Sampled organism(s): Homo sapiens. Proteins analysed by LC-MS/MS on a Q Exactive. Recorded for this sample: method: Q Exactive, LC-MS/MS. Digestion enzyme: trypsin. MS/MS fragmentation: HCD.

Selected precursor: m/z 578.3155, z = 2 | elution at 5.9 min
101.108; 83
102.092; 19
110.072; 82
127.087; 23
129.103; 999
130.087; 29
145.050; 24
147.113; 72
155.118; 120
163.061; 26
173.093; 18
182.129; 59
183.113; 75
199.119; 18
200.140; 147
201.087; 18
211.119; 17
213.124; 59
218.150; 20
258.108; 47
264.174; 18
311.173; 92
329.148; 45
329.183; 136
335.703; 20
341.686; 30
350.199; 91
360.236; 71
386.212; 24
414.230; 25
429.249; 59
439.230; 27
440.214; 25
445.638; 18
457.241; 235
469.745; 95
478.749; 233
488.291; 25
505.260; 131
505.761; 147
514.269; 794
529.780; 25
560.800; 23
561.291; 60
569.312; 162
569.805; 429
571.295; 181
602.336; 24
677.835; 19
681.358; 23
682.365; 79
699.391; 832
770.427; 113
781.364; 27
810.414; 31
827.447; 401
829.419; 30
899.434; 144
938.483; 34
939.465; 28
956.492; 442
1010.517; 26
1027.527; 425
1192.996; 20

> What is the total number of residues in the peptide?
Peptide length = 11 residues.

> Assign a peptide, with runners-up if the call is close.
{"KAEGAPNQGRK": "99%"}

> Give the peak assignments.
129.103 = y1-H2O+, 699.391 = y6+, 514.269 = y10++, 956.492 = y9+, 569.805 = parent-NH3++, 1027.527 = y10+, 827.447 = y8+, 457.241 = b5+, 478.749 = y9++, 569.312 = parent-H2O++, 200.140 = b2+, 505.761 = b10++ M+1, 329.183 = b3+, 505.260 = b10++, 770.427 = y7+, 469.745 = y9-H2O++, 311.173 = b3-H2O+, 350.199 = y6++, 101.108 = a1+, 682.365 = y6-NH3+, 183.113 = b2-NH3+, 147.113 = y1+, 360.236 = y3+, 429.249 = a5+, 182.129 = b2-H2O+, 258.108 = int(AEG), 329.148 = int(AEGA), 938.483 = y9-H2O+, 341.686 = y6-NH3++, 130.087 = y1-NH3+, 939.465 = y9-NH3+, 439.230 = b5-H2O+, 488.291 = y4+, 440.214 = b5-NH3+, 414.230 = y8++, 602.336 = y5+, 173.093 = int(AE-CO), 201.087 = int(AE)

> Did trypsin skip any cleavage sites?
The sequence shows 2: after K1 and R10.

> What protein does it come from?
Ribosome-binding protein 1 (RRBP1, Q9P2E9), residues 211 to 221.

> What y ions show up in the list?
y1, y3, y4, y5, y6, y7, y8, y9 and y10.

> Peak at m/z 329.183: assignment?
What appears at m/z 329.183 is b3+, namely the first 3 residues (KAE), charge 1+.